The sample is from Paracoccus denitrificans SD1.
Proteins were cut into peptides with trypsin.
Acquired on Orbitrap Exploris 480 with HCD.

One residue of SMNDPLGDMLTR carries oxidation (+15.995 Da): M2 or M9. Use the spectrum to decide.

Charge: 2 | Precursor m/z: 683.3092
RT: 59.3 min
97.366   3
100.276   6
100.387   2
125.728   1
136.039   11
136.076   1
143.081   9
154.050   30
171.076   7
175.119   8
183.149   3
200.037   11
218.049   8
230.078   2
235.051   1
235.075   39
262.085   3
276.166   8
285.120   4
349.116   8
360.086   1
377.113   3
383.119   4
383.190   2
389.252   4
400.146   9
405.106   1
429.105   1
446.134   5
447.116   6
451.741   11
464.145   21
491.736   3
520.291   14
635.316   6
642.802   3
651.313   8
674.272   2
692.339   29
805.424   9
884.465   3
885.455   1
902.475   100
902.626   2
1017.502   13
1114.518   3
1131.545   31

Putting the modification on M2 matches b2 at 235.075, y8 at 902.475 and y10 at 1131.545; putting it on M9 does not. The modification is located at M2, i.e. SM[+15.9949]NDPLGDMLTR.

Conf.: 99%
Identified fragments: b2-CH4SO = 171.076; y1 = 175.119; int. ND = 230.078; b2 = 235.075; int. M[+15.9949]N = 262.085; y2 = 276.166; b3-CH4SO = 285.120; b3 = 349.116; int. M[+15.9949]ND = 377.113; int. DPLG = 383.190; y3 = 389.252; b4-CH4SO = 400.146; b4-H2O = 446.134; b4-NH3 = 447.116; y8++ = 451.741; b4 = 464.145; y4 = 520.291; y5 = 635.316; precursor-CH4SO++ = 651.313; y6 = 692.339; y7 = 805.424; y8-H2O = 884.465; y8-NH3 = 885.455; y8 = 902.475; y9 = 1017.502; y10-NH3 = 1114.518; y10 = 1131.545